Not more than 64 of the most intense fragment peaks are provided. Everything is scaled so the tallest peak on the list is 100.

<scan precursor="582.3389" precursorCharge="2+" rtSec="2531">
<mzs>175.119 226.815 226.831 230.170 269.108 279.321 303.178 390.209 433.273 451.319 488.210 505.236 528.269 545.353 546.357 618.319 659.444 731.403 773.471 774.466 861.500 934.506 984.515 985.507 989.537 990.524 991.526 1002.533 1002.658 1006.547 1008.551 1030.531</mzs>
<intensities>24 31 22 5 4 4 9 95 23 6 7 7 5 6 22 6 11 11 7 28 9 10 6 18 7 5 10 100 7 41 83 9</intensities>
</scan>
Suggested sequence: (+304.21)-QLIDSQR (confident, 99%)
Formula: C43[13C]7H87N13[15N]2O16 | Calculated monoisotopic mass: 1162.6631 Da | Precursor mass error: +0.1 ppm | Cleavages seen: 6 of 6 | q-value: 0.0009 | Precursor neutral mass: 1162.663 Da | Residues the ladder does not order: none
Assignments:
mz,ion
390.209,y3
774.466,b4
175.119,y1
433.273,b1
546.357,b2
659.444,b3
731.403,y6
861.500,b5
303.178,y2
505.236,y4
488.210,y4-NH3
618.319,y5

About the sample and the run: The digest was prepared with trypsin. Spectra from Orbitrap Fusion Lumos.